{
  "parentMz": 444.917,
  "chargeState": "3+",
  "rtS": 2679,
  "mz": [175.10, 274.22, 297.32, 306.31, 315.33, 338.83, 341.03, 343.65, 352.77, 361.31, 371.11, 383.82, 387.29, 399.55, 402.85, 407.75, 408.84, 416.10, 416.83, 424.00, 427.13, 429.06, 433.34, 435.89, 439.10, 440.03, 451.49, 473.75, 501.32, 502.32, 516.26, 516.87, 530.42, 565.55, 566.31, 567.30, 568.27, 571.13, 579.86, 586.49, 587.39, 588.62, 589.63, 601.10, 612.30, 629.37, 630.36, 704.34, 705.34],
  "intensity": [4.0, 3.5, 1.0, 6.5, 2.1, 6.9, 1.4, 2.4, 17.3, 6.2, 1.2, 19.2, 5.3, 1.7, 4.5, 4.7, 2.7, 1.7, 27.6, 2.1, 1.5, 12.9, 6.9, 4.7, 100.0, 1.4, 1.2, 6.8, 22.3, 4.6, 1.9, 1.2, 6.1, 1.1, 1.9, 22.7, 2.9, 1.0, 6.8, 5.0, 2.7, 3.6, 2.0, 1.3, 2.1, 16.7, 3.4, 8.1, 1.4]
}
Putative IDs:
- [TMTpro]-FN[Deamidated]HQNIVR, probability 98%
PTMs: a TMTpro tag on the N-terminus and deamidation on N2
Elemental formula: C53[13C]7H94N16[15N]2O16
Theoretical neutral mass: 1331.7271 Da
Matched intensity: 75%
Bonds covered: 6 of 7
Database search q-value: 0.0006
Order not fixed by the main ion series: F1-N2
Assignments: y1 175.10; y2 274.22; y5²⁺ 315.33; b3²⁺ 352.77; y6²⁺ 383.82; y3 387.29; b4²⁺ 416.83; precursor-H2O³⁺ 439.10; b5²⁺ 473.75; y4 501.32; y4 iso1 502.32; b6²⁺ 530.42; b2 567.30; b2 iso1 568.27; b7²⁺ 579.86; y5-NH3 612.30; y5 629.37; y5 iso1 630.36; b3 704.34; b3 iso1 705.34

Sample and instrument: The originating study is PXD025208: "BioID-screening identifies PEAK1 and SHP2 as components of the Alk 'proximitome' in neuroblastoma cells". The sample comes from Homo sapiens. Sample details: strain: neuroblastoma cell line expressing inducible ALK-BirA*; material: cells; extract: streptavidin pull-down of biotinylated proteins. Protease for the digest: trypsin. Run on Orbitrap Fusion Lumos, fragmented with CID. Fragments were measured at unit resolution, so match them within 0.5 m/z.